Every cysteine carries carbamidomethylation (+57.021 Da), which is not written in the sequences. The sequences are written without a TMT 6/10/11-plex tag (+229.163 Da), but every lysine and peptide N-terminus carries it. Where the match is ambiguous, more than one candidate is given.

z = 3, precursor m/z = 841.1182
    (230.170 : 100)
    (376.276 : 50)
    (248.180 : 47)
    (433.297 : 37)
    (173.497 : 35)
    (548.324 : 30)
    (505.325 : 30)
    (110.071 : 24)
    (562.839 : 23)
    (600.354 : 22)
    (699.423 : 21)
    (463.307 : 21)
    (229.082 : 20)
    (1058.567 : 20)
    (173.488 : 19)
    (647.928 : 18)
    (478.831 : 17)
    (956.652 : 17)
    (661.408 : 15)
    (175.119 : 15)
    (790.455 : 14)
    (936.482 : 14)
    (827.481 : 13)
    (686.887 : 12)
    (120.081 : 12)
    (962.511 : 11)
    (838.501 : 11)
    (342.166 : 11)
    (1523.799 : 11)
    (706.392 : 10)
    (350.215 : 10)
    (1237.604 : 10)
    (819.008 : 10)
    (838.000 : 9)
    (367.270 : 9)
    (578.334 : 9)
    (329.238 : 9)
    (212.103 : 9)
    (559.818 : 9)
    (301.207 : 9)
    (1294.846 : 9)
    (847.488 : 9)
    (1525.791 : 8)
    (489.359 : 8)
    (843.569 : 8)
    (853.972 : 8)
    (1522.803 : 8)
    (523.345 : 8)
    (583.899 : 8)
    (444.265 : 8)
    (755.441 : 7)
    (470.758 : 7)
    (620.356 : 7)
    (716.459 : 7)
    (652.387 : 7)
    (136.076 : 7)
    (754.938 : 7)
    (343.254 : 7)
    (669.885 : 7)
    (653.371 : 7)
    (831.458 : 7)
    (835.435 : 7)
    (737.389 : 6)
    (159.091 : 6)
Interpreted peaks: 376.276 y1 +K; 463.307 y2 +S; 578.334 y3 +D; 706.392 y4 +Q; 835.435 y5 +E; 936.482 y6 +T; 1237.604 y9 +DSV; 329.238 b1 +V; 444.265 b2 +D; 600.354 b4 +GV; 699.423 b5 +V; 827.481 b6 +Q; 1058.567 b9 +SSG; 230.170 tag ion
Putative peptide: VDGVVQSSGILDSVTEQDSK, 99%
Chemical formula: C101[13C]8H183N25[15N]2O40; Theoretical neutral mass: 2520.3325 Da; Share of listed intensity explained: 32%; Bond coverage: 13 of 19; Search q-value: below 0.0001; Neutral mass: 2520.333 Da

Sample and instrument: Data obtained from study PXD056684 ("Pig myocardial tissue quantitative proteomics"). The sample originates from Sus scrofa domesticus. Experimental condition: strain: Large White; material: myocardial tissue. The peptides come from proteins digested with trypsin. The measurements used Orbitrap Fusion as the mass spectrometer and HCD for fragmentation.